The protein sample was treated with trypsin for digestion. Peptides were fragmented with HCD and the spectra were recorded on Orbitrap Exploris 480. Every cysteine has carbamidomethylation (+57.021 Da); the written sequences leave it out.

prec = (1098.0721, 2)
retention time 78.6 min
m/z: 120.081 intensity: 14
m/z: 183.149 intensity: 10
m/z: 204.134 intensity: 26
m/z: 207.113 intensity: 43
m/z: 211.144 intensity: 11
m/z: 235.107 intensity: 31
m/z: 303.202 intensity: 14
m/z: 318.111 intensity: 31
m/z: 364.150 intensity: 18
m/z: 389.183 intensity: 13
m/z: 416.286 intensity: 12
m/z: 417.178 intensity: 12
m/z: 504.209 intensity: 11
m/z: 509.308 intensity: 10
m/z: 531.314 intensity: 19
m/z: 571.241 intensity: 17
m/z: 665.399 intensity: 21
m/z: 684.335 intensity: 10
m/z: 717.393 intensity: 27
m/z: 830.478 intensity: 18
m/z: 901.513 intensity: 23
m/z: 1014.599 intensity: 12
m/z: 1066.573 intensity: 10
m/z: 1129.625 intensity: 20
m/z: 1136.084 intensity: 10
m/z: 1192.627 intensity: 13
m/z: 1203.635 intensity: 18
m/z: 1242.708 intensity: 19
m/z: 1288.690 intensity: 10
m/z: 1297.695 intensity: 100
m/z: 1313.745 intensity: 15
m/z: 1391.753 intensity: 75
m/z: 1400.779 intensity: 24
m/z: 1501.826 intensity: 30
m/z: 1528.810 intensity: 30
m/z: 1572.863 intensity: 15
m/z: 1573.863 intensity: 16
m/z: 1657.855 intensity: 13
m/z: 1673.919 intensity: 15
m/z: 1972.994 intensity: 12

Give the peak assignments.
| m/z | ion |
|---|---|
| 207.113 | a2 |
| 235.107 | b2 |
| 1501.826 | y14 |
| 717.393 | y6 |
| 204.134 | y2 |
| 1400.779 | y13 |
| 901.513 | y8 |
| 1129.625 | y10 |
| 1242.708 | y11 |
| 531.314 | y5 |
| 364.150 | b3 |
| 830.478 | y7 |
| 1573.863 | y15 M+1 |
| 1313.745 | y12 |
| 1572.863 | y15 |
| 1673.919 | y16 |
| 303.202 | y3 |
| 120.081 | imm F |
| 416.286 | y4 |
| 1014.599 | y9 |
| 504.209 | b5-H2O |

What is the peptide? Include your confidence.
1. SFESATATSAIDIALWDLVGK (confidence 0.90)

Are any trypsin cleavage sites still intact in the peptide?
It has none.

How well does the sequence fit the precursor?
The m/z calculates to 1098.0652, so the error is +6.3 ppm.